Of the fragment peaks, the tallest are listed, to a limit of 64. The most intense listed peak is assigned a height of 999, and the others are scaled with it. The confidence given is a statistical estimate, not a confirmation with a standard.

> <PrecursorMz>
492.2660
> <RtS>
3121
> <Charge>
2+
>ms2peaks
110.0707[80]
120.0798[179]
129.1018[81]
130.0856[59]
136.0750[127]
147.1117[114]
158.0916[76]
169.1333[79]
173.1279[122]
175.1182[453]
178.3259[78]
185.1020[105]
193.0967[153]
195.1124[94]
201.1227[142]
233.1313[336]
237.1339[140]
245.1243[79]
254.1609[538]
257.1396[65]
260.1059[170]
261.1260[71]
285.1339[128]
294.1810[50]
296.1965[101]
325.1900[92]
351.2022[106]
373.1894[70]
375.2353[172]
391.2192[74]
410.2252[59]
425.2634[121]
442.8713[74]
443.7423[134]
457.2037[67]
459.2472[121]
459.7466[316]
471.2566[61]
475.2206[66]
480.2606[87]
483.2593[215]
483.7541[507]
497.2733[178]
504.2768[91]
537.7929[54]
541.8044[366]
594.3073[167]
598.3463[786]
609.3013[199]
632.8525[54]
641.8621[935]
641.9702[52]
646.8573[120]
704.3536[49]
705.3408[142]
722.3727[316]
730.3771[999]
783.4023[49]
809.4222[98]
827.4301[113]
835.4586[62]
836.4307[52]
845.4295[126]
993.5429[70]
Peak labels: 175.12 [y1]; 375.24 [y3]; 504.28 [y4]; 730.38 [y6]; 443.74 [y7^2]; 254.16 [b2]; 480.26 [b4]; 609.30 [b5]; 722.37 [b6]; 809.42 [b7]; 158.09 [y1-17]; 245.12 [y2-17]; 237.13 [b2-17]; 483.26 [parent-18^2]; 483.75 [parent-17^2]
Leading candidate: PRPEEISR
Estimated confidence: 98%
Theoretical neutral mass: 982.5196 Da
Error: -2.2 ppm
Cleavages seen: 6 of 7
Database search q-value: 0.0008
Measured neutral mass: 982.517 Da
Peptide ends: one end was not made by the enzyme

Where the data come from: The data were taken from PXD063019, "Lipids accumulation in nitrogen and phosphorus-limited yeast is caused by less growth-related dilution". Species listed for the study: Yarrowia lipolytica and Rhodotorula toruloides. Sample details: strain: IFO0880; material: cells; method: label-free data-dependent acquisition, Orbitrap Fusion Lumos. Digestion enzyme: trypsin. Fragmentation: HCD.